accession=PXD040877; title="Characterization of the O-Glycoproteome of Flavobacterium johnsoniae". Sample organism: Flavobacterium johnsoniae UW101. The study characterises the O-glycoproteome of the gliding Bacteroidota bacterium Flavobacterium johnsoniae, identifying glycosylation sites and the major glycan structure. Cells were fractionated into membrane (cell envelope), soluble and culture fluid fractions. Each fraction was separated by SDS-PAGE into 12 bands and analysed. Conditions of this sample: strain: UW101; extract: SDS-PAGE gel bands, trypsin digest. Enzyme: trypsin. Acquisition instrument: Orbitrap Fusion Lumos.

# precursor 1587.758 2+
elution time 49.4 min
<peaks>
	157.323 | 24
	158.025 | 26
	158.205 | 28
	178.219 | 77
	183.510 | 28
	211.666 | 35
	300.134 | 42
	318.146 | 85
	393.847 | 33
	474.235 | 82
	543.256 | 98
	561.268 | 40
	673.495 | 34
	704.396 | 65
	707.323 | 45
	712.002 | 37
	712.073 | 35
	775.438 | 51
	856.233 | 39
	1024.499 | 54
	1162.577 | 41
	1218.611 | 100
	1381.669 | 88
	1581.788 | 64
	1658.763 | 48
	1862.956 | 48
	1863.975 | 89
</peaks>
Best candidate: [Delta:H(2)C(2)]-FGSVGSYNMDLDPALTVYGGNNTASNSGVLK
Match confidence: 0.40
Annotation:
300.134	b3-H2O
318.146	b3
474.235	b5
543.256	b6-H2O
561.268	b6
704.396	y7
775.438	y8
1218.611	y13
1381.669	y14
1581.788	y16
1862.956	y19
1863.975	y19 isotope